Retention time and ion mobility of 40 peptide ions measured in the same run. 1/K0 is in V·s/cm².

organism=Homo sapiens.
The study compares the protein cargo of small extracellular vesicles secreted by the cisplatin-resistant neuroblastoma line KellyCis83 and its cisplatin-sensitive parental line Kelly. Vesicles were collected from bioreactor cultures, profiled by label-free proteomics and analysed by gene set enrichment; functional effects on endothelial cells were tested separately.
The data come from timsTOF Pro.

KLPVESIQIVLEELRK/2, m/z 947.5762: 46.6 min, 1/K0 1.219
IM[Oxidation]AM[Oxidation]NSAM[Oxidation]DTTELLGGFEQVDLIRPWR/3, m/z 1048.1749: 52.2 min, 1/K0 1.177
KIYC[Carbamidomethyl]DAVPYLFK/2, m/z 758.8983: 35.1 min, 1/K0 1.046
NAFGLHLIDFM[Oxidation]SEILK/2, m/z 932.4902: 49.4 min, 1/K0 1.176
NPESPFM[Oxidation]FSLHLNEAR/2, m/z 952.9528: 38.6 min, 1/K0 1.167
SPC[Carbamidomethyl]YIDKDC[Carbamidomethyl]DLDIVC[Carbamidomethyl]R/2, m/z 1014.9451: 29.7 min, 1/K0 1.149
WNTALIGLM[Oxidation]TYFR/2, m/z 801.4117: 49.7 min, 1/K0 1.053
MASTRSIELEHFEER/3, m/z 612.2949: 18.5 min, 1/K0 0.889
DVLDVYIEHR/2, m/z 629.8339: 31.3 min, 1/K0 0.947
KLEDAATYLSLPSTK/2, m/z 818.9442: 32.1 min, 1/K0 1.065
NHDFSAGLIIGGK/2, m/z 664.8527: 28.3 min, 1/K0 0.949
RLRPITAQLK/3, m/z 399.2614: 13.1 min, 1/K0 0.758
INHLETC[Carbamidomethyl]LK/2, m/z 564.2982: 14.1 min, 1/K0 0.885
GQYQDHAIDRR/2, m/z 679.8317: 9.2 min, 1/K0 0.948
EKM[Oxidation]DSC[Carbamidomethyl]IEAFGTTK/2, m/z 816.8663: 18.1 min, 1/K0 1.052
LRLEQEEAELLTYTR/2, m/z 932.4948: 38.7 min, 1/K0 1.147
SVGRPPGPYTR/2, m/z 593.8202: 11.1 min, 1/K0 0.903
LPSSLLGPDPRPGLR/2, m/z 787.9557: 29.9 min, 1/K0 1.086
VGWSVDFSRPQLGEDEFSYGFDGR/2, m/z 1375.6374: 46.4 min, 1/K0 1.319
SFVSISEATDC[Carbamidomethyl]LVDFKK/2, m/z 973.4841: 42.0 min, 1/K0 1.204
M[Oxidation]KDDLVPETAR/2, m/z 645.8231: 14.4 min, 1/K0 0.923
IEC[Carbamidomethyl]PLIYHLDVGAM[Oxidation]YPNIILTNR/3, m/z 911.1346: 49.2 min, 1/K0 0.994
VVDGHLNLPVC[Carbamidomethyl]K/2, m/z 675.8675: 23.9 min, 1/K0 0.970
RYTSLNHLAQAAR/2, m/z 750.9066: 13.9 min, 1/K0 1.014
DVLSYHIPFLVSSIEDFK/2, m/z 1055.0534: 56.7 min, 1/K0 1.242
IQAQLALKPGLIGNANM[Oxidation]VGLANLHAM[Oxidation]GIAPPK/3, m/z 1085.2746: 40.8 min, 1/K0 1.251
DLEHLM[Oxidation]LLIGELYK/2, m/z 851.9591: 54.7 min, 1/K0 1.098
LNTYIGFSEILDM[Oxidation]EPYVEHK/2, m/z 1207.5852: 46.7 min, 1/K0 1.337
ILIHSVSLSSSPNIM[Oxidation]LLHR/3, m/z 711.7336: 35.6 min, 1/K0 0.983
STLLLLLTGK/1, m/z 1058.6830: 47.8 min, 1/K0 1.212
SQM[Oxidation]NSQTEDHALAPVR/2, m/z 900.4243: 12.9 min, 1/K0 1.129
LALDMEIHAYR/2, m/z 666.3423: 31.2 min, 1/K0 0.991
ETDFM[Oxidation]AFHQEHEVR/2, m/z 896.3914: 17.0 min, 1/K0 1.110
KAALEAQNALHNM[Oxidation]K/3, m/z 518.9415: 10.2 min, 1/K0 0.821
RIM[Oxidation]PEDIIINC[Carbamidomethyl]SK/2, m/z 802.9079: 26.8 min, 1/K0 1.048
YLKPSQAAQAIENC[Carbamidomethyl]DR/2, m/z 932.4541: 23.4 min, 1/K0 1.092
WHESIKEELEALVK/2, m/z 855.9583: 37.7 min, 1/K0 1.122
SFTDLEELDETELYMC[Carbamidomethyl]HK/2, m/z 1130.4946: 42.8 min, 1/K0 1.254
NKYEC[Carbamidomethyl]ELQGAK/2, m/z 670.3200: 11.8 min, 1/K0 0.955
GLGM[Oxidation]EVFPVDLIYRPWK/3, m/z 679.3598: 51.5 min, 1/K0 0.929